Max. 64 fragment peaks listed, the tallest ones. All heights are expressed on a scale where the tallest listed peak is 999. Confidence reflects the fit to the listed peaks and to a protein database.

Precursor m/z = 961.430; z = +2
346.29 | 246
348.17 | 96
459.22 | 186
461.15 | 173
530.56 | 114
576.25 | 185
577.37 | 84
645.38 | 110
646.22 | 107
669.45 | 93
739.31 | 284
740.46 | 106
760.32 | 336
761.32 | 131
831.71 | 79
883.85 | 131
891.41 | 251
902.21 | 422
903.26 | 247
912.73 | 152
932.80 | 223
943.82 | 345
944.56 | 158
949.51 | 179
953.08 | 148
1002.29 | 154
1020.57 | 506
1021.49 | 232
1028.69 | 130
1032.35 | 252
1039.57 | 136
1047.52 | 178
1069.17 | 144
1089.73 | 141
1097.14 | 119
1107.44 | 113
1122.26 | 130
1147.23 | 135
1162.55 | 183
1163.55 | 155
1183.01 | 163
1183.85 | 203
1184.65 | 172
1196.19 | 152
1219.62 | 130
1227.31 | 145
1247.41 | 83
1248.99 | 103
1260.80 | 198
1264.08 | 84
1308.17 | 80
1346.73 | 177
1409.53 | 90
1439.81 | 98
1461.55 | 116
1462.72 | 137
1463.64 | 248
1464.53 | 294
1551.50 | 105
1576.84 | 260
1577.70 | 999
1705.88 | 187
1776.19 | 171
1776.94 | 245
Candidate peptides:
* (fo)-TAFIDYYEMDDALQAK, fairly high, 90%
Chemical formula: C86H124N18O30S
Theoretical neutral mass: 1920.8451 Da
Matched intensity: 41%
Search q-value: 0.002
Order taken from the database: T1-F3, Q14-K16
Fragment assignments:
* 346.29 = y3
* 348.17 = b3
* 459.22 = y4
* 461.15 = b4
* 530.56 = y5
* 576.25 = b5
* 577.37 = b5 isotope
* 645.38 = y6
* 739.31 = b6
* 740.46 = b6 isotope
* 760.32 = y7
* 761.32 = y7 isotope
* 891.41 = y8
* 902.21 = b7
* 903.26 = b7 isotope
* 1020.57 = y9
* 1021.49 = y9 isotope
* 1162.55 = b9
* 1163.55 = b9 isotope
* 1346.73 = y11
* 1461.55 = y12
* 1463.64 = b12
* 1576.84 = b13

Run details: The sample comes from Arabidopsis thaliana. Enzymatic digestion was performed using trypsin. The mass spectrometer used for acquisition was LTQ Orbitrap Velos. The fragment scans are low resolution (about ±0.5 m/z).